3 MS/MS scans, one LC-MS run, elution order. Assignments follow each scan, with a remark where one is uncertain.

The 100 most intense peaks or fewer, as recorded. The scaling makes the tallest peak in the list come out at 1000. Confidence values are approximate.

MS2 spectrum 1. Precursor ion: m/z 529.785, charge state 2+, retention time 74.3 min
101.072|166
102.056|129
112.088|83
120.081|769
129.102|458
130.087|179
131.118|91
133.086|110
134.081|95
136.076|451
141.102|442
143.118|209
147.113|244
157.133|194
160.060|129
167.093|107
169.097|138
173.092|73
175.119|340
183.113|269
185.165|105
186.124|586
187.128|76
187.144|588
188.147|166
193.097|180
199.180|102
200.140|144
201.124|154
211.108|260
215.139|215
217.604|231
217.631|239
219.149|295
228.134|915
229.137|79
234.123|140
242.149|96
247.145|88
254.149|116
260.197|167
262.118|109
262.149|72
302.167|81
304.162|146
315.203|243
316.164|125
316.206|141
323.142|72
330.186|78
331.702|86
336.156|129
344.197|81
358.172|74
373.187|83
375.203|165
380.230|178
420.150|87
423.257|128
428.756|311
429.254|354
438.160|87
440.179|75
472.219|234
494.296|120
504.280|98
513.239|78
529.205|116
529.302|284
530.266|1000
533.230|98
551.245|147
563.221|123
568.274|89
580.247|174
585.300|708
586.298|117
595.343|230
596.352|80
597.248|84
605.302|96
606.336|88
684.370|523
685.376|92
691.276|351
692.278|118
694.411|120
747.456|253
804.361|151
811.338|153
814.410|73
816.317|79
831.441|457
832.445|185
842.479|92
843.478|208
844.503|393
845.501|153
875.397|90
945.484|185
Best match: INFVID[Dehydrated]NNK
ID confidence: very likely
Runners-up: none
Matched intensity: 29%
Bonds covered: 7 of 8
Matched peaks:
* 120.08 = immonium F
* 129.10 = y1-H2O
* 130.09 = y1-NH3
* 147.11 = y1
* 200.14 = a2
* 211.11 = b2-NH3
* 228.13 = b2
* 229.14 = b2 M+1
* 358.17 = b3-NH3
* 375.20 = b3
* 472.22 = y4
* 568.27 = y5-NH3
* 585.30 = y5
* 684.37 = b6
* 685.38 = b6 M+1
* 814.41 = y7-NH3
* 831.44 = y7
* 832.45 = y7 M+1
* 945.48 = y8

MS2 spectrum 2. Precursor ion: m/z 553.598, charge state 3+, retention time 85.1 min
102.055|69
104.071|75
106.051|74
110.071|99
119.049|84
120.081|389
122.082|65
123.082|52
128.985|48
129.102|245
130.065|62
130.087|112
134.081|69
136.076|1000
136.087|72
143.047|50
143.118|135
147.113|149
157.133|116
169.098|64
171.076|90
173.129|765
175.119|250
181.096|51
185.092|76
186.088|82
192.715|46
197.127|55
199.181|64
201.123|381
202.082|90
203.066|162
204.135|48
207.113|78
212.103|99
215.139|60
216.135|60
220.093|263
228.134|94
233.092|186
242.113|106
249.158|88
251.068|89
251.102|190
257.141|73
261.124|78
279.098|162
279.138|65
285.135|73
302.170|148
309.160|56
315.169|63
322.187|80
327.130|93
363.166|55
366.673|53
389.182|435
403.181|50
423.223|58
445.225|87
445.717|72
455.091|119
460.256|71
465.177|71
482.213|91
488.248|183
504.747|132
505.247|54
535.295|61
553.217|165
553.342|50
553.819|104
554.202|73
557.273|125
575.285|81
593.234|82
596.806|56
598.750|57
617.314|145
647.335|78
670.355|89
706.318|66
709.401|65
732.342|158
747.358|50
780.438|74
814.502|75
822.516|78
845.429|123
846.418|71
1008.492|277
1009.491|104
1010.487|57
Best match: YDSTAIYLDTH[Carbamidomethyl]FR
ID confidence: likely
Runners-up: none
Matched peaks:
* 110.07 = immonium H
* 120.08 = immonium F
* 136.08 = immonium Y
* 175.12 = y1
* 251.10 = a2
* 279.10 = b2
* 309.16 = y4²⁺
* 322.19 = y2
* 366.67 = y5²⁺
* 423.22 = y6²⁺
* 504.75 = y7²⁺
* 505.25 = y7²⁺ M+1
* 596.81 = y9²⁺
* 617.31 = y4
* 647.34 = y10²⁺
* 732.34 = y5
* 845.43 = y6
* 1008.49 = y7
* 1009.49 = y7 M+1
* 1010.49 = y7 M+2

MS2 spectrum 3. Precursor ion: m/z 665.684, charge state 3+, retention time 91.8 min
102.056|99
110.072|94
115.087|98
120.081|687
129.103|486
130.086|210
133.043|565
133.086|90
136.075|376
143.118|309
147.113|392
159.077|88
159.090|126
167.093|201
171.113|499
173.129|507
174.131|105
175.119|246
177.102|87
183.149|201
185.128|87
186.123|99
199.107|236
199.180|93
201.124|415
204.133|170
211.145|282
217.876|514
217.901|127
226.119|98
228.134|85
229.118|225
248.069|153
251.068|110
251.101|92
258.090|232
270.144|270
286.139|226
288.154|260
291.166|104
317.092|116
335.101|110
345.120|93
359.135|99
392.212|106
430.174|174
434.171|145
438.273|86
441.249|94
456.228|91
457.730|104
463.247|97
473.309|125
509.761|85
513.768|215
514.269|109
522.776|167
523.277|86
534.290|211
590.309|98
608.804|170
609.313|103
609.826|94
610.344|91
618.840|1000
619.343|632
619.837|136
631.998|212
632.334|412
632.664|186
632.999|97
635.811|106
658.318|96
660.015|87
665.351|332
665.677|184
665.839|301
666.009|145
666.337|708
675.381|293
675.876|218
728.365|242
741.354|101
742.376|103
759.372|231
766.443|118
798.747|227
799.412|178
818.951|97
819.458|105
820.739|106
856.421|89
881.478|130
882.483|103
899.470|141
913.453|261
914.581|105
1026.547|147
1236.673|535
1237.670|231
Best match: TPC[Carbamidomethyl]SSLLPLLNAH[Carbamidomethyl]AATSGK
ID confidence: very likely
Runners-up: none
Matched intensity: 50%
Bonds covered: 16 of 18
Matched peaks:
* 110.07 = immonium H
* 129.10 = y1-H2O
* 130.09 = y1-NH3
* 133.04 = immonium C(cam)
* 147.11 = y1
* 171.11 = a2
* 186.12 = y2-H2O
* 199.11 = b2
* 204.13 = y2
* 270.14 = int(SSL-H2O)
* 288.15 = int(SSL)
* 291.17 = y3
* 317.09 = int(C[Carbamidomethyl]SS-H2O)
* 335.10 = int(C[Carbamidomethyl]SS)
* 345.12 = int(PC[Carbamidomethyl]S)
* 359.14 = b3
* 392.21 = y4
* 438.27 = int(PLLN)
* 463.25 = y5
* 513.77 = y10²⁺
* 514.27 = y10²⁺ M+1
* 534.29 = y6
* 609.83 = y12-H2O²⁺
* 618.84 = y12²⁺
* 619.34 = y12²⁺ M+1
* 632.00 = y18³⁺
* 632.33 = y18³⁺ M+1
* 632.66 = y18³⁺ M+2
* 633.00 = y18³⁺ M+3
* 658.32 = int(PC[Carbamidomethyl]SSLL)
* 660.02 = parent-NH3³⁺
* 665.68 = parent³⁺
* 666.01 = parent³⁺ M+1
* 675.38 = y13²⁺
* 728.37 = y7
* 741.35 = b7-H2O
* 759.37 = b7
* 766.44 = y15-H2O²⁺
* 799.41 = y8
* 818.95 = y16²⁺
* 819.46 = y16²⁺ M+1
* 856.42 = b8
* 913.45 = y9
* 1026.55 = y10
* 1236.67 = y12
* 1237.67 = y12 M+1

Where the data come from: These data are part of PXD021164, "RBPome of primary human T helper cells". Sample species: Homo sapiens. Sample conditions: material: CD4+ T helper cells (TH0 culture); treatment: UV crosslinking; extract: oligo-dT RNA interactome capture eluate, RNase treated. Proteins were subjected to digestion with trypsin. MS instrument: Q Exactive HF | fragmentation: HCD.